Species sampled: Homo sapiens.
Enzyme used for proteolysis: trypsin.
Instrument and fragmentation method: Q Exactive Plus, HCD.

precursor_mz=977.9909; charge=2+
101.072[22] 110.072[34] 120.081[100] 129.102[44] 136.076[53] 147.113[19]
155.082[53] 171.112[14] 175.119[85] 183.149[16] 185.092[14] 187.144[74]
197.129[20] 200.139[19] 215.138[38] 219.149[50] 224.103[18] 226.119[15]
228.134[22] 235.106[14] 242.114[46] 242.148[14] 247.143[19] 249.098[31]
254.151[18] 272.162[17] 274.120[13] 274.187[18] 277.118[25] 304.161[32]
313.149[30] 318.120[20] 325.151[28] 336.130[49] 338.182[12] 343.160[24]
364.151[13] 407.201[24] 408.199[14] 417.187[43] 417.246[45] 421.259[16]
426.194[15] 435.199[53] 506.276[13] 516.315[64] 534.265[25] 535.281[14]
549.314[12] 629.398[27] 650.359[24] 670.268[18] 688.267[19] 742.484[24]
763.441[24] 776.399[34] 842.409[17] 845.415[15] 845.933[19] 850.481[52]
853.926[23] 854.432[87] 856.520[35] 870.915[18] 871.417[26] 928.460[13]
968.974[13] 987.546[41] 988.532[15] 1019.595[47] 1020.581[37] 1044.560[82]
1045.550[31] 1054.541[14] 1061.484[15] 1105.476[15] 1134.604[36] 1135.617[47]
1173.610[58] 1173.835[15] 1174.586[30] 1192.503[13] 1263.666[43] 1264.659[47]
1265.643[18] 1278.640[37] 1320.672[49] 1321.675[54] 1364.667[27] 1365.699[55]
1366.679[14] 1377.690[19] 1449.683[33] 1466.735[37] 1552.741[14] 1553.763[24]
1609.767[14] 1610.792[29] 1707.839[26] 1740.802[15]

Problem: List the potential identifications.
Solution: {"TLGSFEFEGHSLTQFVR": "confident"}

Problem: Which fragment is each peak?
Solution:
175.119 → y1
274.187 → y2
421.259 → y3
549.314 → y4
650.359 → y5
763.441 → y6
850.481 → y7
987.546 → y8
1044.560 → y9
1173.610 → y10
1320.672 → y11
842.409 → y14²⁺
1740.802 → y15
870.915 → y15²⁺
215.138 → b2
272.162 → b3
1105.476 → b10
1192.503 → b11
197.129 → b2-H2O
254.151 → b3-H2O
187.144 → a2
968.974 → prec-H2O²⁺
338.182 → internal-HSL
364.151 → internal-SFE
101.072 → immonium Q
110.072 → immonium H
120.081 → immonium F
871.417 → y15²⁺ isotope
1321.675 → y11 isotope

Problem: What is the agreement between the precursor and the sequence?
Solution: Expected m/z 977.9865; deviation +4.5 ppm.

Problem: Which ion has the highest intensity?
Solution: At m/z 120.081: immonium F, corresponding to the immonium ion of phenylalanine.

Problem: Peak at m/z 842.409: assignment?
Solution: What appears at m/z 842.409 is y14²⁺, namely the last 14 residues (SFEFEGHSLTQFVR), charge 2+.